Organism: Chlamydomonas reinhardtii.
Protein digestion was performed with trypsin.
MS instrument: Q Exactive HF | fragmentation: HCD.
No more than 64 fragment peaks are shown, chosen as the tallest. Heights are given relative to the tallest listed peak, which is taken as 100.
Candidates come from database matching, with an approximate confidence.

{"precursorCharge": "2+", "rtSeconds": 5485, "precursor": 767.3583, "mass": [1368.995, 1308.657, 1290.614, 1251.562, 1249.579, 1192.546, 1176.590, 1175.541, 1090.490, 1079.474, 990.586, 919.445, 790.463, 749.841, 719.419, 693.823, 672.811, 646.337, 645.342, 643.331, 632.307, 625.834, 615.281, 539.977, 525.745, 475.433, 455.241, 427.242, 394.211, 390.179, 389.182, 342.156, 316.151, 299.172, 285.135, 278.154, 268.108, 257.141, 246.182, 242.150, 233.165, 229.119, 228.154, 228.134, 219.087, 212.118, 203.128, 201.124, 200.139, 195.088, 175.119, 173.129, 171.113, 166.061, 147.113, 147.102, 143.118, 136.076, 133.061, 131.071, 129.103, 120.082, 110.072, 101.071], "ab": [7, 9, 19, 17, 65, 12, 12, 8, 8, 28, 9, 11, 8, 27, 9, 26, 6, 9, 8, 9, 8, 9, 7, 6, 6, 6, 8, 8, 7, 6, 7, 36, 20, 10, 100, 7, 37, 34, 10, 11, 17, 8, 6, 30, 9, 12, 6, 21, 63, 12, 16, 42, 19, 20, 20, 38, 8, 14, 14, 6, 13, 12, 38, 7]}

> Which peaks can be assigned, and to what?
[(110.072, "H immonium"), (120.082, "F immonium"), (175.119, "y1"), (257.141, "a2"), (285.135, "b2"), (342.156, "b3"), (427.242, "a4"), (455.241, "b4"), (643.331, "y5"), (693.823, "y11 2+"), (919.445, "y7"), (1079.474, "y8"), (1175.541, "y9-NH3"), (1249.579, "y10")]

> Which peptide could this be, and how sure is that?
FHGLC[+57.0215]FELSHMR (confidence 99%)

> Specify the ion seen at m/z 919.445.
That peak, m/z 919.445, is y7: the last 7 residues (FELSHMR), charge 1+.

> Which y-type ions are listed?
y1, y5, y7, y8, y10 and y11.

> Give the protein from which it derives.
AAA+ ATPase domain-containing protein (CHLRE_14g627576v5, A0A2K3CYE9), residues 287 to 298.

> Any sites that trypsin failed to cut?
No.